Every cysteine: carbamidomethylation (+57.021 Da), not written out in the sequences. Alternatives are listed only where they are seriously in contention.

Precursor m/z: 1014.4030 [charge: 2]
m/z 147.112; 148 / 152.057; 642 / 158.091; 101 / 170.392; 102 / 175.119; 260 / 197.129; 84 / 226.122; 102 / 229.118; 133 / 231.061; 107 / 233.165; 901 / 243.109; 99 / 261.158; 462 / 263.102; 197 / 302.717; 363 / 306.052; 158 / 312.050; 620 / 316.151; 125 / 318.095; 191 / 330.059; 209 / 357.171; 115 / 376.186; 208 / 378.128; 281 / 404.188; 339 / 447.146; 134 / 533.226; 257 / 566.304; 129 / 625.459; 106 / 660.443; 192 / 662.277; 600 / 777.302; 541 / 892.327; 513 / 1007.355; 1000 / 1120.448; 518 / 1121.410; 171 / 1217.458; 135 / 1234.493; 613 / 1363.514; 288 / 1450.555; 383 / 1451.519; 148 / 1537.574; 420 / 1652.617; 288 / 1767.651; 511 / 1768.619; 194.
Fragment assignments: 404.188 = y3 +NRD; 533.226 = y4 +E; 662.277 = y5 +E; 777.302 = y6 +D; 892.327 = y7 +D; 1007.355 = y8 +D; 1120.448 = y9 +L; 1234.493 = y10 +N; 1363.514 = y11 +E; 1450.555 = y12 +S; 1537.574 = y13 +S; 1652.617 = y14 +D; 1767.651 = y15 +D; 261.158 = b2 +IF; 376.186 = b3 +D; 1217.458 = y10-NH3; 233.165 = a2; 229.118 = internal-LD; 231.061 = internal-DD; 263.102 = internal-FD; 318.095 = internal-DDS; 378.128 = internal-FDD
ID: IFDDSSENLDDDEENRD
Estimated confidence: secure
Close rivals: none in contention
Modifications: none
Chemical formula: C80H118N22O40
Monoisotopic mass: 2026.7876 Da
Precursor mass error: +1.9 ppm
Intensity explained: 68%
Precursor neutral mass: 2026.791 Da
Stretches of unproven order: I1-F2, N15-D17

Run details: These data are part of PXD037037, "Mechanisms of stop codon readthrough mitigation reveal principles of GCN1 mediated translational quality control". The study covers Caenorhabditis elegans and Homo sapiens. Proteins were subjected to digestion with trypsin. MS2 spectra: HCD, acquired on Q Exactive HF.